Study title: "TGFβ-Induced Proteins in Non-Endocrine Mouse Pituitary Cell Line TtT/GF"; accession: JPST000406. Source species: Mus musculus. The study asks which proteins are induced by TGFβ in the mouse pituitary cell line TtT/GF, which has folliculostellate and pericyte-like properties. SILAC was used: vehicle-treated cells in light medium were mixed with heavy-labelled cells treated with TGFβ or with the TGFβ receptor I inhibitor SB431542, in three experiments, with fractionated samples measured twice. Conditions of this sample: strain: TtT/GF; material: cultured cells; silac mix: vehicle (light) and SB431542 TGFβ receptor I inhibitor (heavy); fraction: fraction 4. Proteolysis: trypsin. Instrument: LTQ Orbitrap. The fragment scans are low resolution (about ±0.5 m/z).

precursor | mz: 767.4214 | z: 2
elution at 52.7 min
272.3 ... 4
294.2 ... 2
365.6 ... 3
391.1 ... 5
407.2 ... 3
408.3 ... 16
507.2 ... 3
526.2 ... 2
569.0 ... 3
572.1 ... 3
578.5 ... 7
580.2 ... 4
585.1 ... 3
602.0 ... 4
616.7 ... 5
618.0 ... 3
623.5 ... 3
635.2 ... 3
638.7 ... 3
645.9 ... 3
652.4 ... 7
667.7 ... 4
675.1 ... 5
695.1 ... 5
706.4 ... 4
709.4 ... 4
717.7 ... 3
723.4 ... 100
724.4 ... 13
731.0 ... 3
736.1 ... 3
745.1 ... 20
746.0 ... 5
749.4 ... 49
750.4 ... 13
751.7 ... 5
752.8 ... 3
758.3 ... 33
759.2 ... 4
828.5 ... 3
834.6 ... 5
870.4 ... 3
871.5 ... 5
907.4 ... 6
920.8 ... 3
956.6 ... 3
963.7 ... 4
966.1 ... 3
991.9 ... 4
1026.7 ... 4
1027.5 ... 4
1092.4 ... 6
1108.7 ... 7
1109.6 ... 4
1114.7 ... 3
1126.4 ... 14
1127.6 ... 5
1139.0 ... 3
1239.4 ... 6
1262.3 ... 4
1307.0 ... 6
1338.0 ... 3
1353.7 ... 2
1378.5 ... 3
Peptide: LNITEEQQAVLNR[+6.0201] [almost certain, 99%]
Modifications: a heavy SILAC label on R13; Error: +1.9 ppm; Explained intensity: 21%; Bonds covered: 7 of 12
Annotation:
y_3 408.3
y_4 507.2
y_5 578.5
y_6 706.4
y_7 834.6
y_8 963.7
b_7 828.5
b_8 956.6
b_10 1126.4
b_12 1353.7
b_10-H2O 1108.7
prec-H2O²⁺ 758.3